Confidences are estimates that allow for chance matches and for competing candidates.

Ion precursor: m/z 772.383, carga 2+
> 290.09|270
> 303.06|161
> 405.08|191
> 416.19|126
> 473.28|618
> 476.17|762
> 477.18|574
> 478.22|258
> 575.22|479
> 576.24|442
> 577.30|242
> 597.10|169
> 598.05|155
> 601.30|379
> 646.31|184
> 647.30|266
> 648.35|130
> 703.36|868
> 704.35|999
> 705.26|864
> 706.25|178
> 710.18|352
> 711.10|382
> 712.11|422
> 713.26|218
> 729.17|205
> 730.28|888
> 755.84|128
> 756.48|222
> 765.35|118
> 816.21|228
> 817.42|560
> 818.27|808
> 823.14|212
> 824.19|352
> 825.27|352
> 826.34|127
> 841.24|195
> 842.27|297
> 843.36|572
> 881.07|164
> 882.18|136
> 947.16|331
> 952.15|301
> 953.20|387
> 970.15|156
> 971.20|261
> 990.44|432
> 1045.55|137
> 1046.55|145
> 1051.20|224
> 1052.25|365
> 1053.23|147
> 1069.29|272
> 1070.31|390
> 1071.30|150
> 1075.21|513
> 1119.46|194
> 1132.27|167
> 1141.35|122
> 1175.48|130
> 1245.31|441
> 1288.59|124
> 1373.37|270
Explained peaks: 290.09 = y2, 405.08 = y3, 476.17 = y4, 575.22 = y5, 646.31 = y6, 703.36 = y7, 816.21 = y8, 841.24 = b7, 597.10 = b5-18, 710.18 = b6-18
Call: EQIEDIIGAVADDR
Match confidence: 0.99
Formula: C64H106N18O26 | Monoisotopic mass: 1542.7526 Da | Intensity explained: 18% | Bond coverage: 7 of 13 | Protein: Uncharacterized protein (VNG_1092C, Q9HQM4) | Observed mass: 1542.751 Da | Order not shown by the fragments: E1-I6, D13-R14

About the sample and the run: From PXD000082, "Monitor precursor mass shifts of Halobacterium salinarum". Organisms in this study: Halobacterium salinarum and Homo sapiens. The study monitors systematic precursor mass shifts in high-resolution LC-MS/MS proteomics data, using tryptic digests of Halobacterium salinarum NRC-1 lysates, including a gas vesicle-depleted lysate, and human lung adenocarcinoma cell line lysates. This run is a gas vesicle-depleted lysate of H. salinarum NRC-1. Experimental condition: strain: NRC-1; material: gas vesicle-depleted cell lysate; medium: complex Halobacterium medium with trace metals (CM+). The proteins had been digested by trypsin. Data were collected with CID fragmentation on LTQ Orbitrap. The fragment scans are low resolution (about ±0.5 m/z).